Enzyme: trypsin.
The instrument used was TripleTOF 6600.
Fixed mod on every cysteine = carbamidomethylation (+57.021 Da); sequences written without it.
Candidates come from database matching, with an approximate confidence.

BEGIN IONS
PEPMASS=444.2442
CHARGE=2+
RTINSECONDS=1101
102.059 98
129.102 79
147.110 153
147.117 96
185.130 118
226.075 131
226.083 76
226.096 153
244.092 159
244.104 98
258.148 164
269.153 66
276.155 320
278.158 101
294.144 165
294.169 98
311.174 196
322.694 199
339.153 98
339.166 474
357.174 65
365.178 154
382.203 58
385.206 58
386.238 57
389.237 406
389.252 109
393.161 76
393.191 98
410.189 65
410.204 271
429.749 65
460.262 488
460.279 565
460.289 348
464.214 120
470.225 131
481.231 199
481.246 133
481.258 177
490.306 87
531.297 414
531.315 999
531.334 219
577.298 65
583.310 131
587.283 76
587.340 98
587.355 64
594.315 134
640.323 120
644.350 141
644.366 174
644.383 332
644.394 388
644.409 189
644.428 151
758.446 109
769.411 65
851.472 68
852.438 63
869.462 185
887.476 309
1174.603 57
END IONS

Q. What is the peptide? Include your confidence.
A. ENLAALEK 0.99

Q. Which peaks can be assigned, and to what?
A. y1-H2O at 129.102 | y1 at 147.110 | b2-H2O at 226.083 | b2 at 244.092 | y2-H2O at 258.148 | y2 at 276.155 | b3-H2O at 339.166 | b3 at 357.174 | int. AALE at 385.206 | y3 at 389.237 | b4-H2O at 410.204 | y4 at 460.279 | b5-H2O at 481.246 | y5 at 531.315 | b6-H2O at 594.315 | y6 at 644.394 | y7 at 758.446 | parent at 887.476